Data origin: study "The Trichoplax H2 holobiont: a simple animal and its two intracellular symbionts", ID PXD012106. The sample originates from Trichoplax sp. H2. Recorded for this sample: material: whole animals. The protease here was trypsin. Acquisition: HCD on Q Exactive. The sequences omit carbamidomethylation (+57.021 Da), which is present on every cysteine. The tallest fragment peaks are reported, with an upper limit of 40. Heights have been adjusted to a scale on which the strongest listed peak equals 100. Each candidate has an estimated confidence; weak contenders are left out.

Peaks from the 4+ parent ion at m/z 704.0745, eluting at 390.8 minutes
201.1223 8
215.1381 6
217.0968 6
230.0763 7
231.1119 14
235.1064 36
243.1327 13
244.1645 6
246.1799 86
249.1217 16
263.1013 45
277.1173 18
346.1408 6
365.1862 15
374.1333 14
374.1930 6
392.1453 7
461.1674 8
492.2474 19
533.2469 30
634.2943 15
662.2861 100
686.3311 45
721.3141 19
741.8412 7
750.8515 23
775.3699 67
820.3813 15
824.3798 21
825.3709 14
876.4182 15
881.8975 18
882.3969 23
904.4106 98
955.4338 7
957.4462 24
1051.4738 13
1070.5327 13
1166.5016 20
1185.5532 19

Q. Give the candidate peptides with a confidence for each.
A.
1) FRGGDELEFDFESVDLHVNDMDVK	almost certain

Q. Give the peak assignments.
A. 246.1799 y2 | 492.2474 y4 | 721.3141 y6 | 820.3813 y7 | 957.4462 y8 | 1070.5327 y9 | 1185.5532 y10 | 686.3311 y12++ | 750.8515 y13++ | 824.3798 y14++ | 881.8975 y15++ | 955.4338 y16++ | 533.2469 b5 | 662.2861 b6 | 775.3699 b7 | 904.4106 b8 | 1051.4738 b9 | 1166.5016 b10 | 634.2943 y11-NH3++ | 741.8412 y13-H2O++ | 876.4182 a8 | 215.1381 int. EL-CO | 230.0763 int. ND | 235.1064 int. FD-CO | 243.1327 int. EL | 249.1217 int. EF-CO | 263.1013 int. FD | 277.1173 int. EF | 346.1408 int. MDV | 374.1333 int. EFD-H2O | 392.1453 int. EFD | 461.1674 int. DMDV | 882.3969 y15++ isotope

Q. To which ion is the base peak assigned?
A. For m/z 662.2861, the assignment is b6: the first 6 residues (FRGGDE), charge 1+.

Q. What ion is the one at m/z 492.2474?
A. It is y4 at m/z 492.2474: the last 4 residues (MDVK), charge 1+.

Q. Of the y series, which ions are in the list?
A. y2, y4, y6, y7, y8, y9, y10, y12, y13, y14, y15 and y16.

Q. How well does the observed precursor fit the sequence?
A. m/z (calc) = 704.0735; error = +1.4 ppm.